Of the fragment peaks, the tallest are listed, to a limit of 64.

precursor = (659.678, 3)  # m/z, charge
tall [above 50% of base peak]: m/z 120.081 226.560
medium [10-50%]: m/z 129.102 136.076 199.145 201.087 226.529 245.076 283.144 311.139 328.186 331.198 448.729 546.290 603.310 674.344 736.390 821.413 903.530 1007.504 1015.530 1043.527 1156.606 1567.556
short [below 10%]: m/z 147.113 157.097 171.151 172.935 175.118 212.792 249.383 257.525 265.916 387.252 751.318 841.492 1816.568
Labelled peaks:
147.113 y1
546.290 y6
603.310 y7
674.344 y8
821.413 y9
448.729 b8(2+)
1043.527 b9
1156.606 b10
129.102 y1-H2O
1015.530 a9
120.081 F immonium
Top hit: NEQRPIASFLFAGPSGTGK [90%]
Modifications: none | Intensity explained: 36% | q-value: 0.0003 | Observed mass: 1976.012 Da | Order not shown by the fragments: N1-S8, P14-G18

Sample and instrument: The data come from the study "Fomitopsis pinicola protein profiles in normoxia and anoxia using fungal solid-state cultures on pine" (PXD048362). Origin (species): Fomitopsis pinicola. The protease used was trypsin. The mass spectrometer used for acquisition was Orbitrap Exploris 480.